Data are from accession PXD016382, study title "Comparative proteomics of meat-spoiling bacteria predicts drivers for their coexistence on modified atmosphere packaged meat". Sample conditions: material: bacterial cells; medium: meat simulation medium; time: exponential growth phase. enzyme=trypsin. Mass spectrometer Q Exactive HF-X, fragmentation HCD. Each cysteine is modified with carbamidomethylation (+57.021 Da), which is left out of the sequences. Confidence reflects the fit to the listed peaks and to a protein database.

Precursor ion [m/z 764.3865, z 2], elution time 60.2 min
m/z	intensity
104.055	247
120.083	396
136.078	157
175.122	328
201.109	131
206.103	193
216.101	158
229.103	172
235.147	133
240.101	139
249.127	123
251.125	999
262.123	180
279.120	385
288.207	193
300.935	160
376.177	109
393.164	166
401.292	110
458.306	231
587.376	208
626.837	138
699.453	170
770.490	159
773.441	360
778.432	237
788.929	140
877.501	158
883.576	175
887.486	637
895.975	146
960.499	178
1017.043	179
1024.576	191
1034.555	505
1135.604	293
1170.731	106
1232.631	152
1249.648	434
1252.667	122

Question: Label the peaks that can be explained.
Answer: {"immonium M": 104.055, "immonium F": 120.083, "y1": 175.122, "int. NT": 216.101, "int. TF": 249.127, "a2": 251.125, "int. FN": 262.123, "b2": 279.120, "y2": 288.207, "b3": 393.164, "y3": 401.292, "y4": 587.376, "y6": 773.441, "y7": 887.486, "y8": 1034.555, "y9": 1135.604, "y10-NH3": 1232.631, "y10": 1249.648}

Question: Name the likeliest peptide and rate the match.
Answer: MFNTFNGEWLLR
Assignment confidence: almost certain
Other contenders: -
Likely also present: FEPMFVGNLATFR/2 at m/z 764.90, with y7 778.432, y8 877.501, y9 1024.576, y11 1252.667